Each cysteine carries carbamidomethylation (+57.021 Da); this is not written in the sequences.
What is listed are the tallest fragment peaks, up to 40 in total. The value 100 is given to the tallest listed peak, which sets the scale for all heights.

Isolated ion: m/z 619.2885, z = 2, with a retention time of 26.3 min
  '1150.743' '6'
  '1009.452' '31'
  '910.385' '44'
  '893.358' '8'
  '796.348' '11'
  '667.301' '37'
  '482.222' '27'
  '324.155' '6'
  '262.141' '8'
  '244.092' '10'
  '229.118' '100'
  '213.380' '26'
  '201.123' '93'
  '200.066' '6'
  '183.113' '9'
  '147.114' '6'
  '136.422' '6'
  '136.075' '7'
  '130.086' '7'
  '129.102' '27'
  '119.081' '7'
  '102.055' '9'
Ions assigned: y1 (147.11), y2 (262.14), y4 (482.22), y6 (667.30), y7 (796.35), y8 (910.39), y9 (1009.45), b2 (229.12), y1-H2O (129.10), y1-NH3 (130.09), y8-NH3 (893.36), a2 (201.12), int. NE (244.09), immonium E (102.06), immonium Y (136.08)
Match: VEVNEGQGYDK
Confidence: almost certain
Precursor mass error: +0.2 ppm | Intensity explained: 86% | Backbone bonds with an ion: 7 of 10 | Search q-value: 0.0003 | Precursor neutral mass: 1236.562 Da | Order not fixed by the main ion series: V1-E2, G6-Q7, G8-Y9

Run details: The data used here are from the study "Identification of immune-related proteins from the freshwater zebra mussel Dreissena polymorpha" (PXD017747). Material from Dreissena polymorpha was analysed. Digest: trypsin. The data come from Q Exactive HF.